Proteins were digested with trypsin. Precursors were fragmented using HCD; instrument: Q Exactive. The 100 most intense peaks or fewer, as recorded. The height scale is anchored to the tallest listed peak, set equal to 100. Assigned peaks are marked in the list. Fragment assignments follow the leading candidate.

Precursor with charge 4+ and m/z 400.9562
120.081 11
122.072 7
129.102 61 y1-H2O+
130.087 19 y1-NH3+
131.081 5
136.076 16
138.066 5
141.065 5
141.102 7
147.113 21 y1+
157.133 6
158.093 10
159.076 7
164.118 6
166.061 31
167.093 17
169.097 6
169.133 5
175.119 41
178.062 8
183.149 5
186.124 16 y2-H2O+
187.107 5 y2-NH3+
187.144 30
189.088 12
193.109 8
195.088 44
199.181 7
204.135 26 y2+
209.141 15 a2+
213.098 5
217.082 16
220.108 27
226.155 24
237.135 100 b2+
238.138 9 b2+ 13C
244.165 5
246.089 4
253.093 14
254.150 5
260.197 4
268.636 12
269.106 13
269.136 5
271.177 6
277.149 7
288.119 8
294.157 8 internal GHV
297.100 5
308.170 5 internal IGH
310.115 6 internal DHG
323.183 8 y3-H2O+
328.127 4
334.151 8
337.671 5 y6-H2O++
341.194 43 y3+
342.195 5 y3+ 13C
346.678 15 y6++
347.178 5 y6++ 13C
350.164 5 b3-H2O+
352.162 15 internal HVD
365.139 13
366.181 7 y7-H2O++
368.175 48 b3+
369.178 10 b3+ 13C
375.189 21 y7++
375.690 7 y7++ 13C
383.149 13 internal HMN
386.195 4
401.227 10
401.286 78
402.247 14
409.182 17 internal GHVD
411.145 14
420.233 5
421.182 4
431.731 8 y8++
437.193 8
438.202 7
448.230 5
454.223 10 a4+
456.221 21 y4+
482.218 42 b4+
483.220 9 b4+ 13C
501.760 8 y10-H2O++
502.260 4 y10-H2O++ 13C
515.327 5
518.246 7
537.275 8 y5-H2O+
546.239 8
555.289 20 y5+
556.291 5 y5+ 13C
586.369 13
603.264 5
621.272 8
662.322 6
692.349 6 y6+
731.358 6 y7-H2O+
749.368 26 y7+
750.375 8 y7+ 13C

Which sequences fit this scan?
VHMNVGTIGHVDHGK [0.99]